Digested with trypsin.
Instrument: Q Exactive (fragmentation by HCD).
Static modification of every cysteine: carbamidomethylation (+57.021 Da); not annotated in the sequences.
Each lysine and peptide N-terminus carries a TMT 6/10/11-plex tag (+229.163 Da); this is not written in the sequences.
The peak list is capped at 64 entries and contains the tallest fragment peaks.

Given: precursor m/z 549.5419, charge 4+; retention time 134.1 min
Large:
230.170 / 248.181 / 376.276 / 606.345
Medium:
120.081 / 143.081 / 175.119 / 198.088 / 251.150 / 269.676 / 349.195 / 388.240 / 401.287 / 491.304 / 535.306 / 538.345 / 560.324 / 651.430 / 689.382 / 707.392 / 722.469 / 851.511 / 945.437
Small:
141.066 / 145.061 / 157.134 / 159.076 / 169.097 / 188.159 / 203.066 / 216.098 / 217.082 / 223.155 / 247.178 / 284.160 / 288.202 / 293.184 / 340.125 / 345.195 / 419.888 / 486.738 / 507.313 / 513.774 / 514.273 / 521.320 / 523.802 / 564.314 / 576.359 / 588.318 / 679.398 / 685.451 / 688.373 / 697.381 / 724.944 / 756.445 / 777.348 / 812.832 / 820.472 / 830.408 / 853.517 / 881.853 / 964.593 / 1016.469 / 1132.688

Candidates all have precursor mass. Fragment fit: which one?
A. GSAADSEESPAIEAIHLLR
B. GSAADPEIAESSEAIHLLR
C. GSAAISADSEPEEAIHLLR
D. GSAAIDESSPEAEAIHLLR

The answer is GSAADSEESPAIEAIHLLR, option A. Ion matches (b and y): 10 for A, 8 for B, 8 for C and 8 for D.

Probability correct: 0.99
Peaks accounted for:
y1 175.119
intact tag 230.170
y4++ 269.676
y2 288.202
y3 401.287
y4-NH3 521.320
y4 538.345
y5 651.430
y6 722.469
y7 851.511
y8 964.593
y10 1132.688